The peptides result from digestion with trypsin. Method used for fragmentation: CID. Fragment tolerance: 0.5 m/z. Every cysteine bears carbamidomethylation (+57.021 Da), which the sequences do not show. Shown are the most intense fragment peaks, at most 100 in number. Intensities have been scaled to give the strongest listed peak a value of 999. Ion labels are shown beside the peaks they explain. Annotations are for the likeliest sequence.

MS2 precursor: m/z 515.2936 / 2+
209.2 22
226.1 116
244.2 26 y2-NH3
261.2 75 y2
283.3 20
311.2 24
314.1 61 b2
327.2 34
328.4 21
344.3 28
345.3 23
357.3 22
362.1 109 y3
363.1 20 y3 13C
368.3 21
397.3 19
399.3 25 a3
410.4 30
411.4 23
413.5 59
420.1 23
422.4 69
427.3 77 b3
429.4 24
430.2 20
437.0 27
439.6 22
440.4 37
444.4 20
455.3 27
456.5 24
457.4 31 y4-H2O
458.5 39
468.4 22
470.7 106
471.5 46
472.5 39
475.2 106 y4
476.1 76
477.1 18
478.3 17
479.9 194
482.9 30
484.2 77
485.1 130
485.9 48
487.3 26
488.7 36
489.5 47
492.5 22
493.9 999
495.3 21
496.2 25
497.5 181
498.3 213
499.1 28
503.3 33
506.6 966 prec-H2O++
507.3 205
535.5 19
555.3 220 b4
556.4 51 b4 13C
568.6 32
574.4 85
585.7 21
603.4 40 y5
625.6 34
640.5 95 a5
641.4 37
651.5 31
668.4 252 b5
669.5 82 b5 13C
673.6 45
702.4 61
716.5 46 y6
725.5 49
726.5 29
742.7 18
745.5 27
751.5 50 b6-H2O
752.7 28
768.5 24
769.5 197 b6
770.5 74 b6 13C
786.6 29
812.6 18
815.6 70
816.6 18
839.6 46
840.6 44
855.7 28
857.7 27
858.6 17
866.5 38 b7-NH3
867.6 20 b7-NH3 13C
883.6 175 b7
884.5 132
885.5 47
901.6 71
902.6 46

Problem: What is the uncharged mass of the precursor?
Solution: Applying (m/z − 1.00728) × 2 yields 1028.573 Da.

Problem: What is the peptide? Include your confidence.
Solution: (carb)-NRIQLTNK - good, 85%; alternatively anything else - speculative, 15%

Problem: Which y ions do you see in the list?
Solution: y2, y3, y4, y5 and y6.